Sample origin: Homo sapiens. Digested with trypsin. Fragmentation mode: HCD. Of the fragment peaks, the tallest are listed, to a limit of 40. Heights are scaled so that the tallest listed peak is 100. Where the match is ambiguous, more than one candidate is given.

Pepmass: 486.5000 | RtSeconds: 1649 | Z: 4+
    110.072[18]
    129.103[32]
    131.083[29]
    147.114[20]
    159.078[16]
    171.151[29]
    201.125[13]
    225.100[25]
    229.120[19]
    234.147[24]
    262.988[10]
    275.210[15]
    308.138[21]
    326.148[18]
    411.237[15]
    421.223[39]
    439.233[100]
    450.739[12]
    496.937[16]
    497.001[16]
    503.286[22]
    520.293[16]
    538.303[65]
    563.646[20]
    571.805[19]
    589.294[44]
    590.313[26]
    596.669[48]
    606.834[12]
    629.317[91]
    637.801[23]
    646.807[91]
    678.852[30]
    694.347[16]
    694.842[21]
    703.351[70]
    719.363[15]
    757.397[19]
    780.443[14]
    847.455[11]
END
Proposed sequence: HSTIVLDTNDKESPTASK (confidence 0.99)
Calculated monoisotopic mass: 1941.9643 Da | Precursor mass error: +3.4 ppm | Matched intensity: 68% | Bond coverage: 11 of 17 | Organism: Homo sapiens
Fragment matches: H immonium (110.072) | y1-H2O (129.103) | internal-AS-CO (131.083) | y1 (147.114) | internal-AS (159.078) | internal-LD-CO (201.125) | b2 (225.100) | internal-LD (229.120) | y2 (234.147) | b3-H2O (308.138) | b3 (326.148) | a4 (411.237) | b4-H2O (421.223) | b4 (439.233) | y5 (503.286) | b5-H2O (520.293) | b5 (538.303) | y11^2 (589.294) | y12-H2O^2 (637.801) | y12^2 (646.807) | y13-H2O^2 (694.347) | y13-NH3^2 (694.842) | y13^2 (703.351) | y7 (719.363) | y8 (847.455)